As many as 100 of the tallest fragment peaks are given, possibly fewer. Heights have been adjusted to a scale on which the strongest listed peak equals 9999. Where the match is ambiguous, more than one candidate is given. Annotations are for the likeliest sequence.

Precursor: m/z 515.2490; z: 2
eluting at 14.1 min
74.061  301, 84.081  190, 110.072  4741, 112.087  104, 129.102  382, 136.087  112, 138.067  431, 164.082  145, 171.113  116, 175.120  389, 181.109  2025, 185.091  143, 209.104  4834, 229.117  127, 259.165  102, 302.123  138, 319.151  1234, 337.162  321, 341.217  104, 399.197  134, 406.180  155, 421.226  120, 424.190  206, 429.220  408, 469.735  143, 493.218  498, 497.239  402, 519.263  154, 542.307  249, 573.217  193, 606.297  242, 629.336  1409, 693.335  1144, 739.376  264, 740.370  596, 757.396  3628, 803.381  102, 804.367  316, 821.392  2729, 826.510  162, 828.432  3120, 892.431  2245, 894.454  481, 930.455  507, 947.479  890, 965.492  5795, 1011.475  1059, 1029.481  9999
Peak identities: 110.072 (immonium H), 112.087 (immonium R-NH3), 171.113 (int. IG), 175.120 (y1), 181.109 (a2), 209.104 (b2), 319.151 (b3-H2O), 337.162 (b3), 406.180 (b4-H2O), 424.190 (b4), 429.220 (y4-CH4SO), 493.218 (y4), 519.263 (b5-H2O), 542.307 (y5-CH4SO), 606.297 (y5), 629.336 (y6-CH4SO), 693.335 (y6), 757.396 (y7-CH4SO), 803.381 (y7-H2O), 804.367 (y7-NH3), 821.392 (y7), 828.432 (y8-CH4SO), 892.431 (y8)
Rank 1: HAQSIGM(+15.99)NR
Chance of being right: 0.99
Mods: oxidation on M7
Monoisotopic mass: 1028.4822 Da
Intensity explained: 57%
Cleavages seen: 6 of 8
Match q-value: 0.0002
Protein match: DNA replication licensing factor MCM3 (MCM3, P25205)
Protein positions: 759-767
Taxon: Homo sapiens
Precursor neutral mass: 1028.483 Da

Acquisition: The sample derives from Homo sapiens. Sample conditions: extract: MHC class I immunoprecipitated peptides. Protease: none. MS/MS acquired on orbitrap.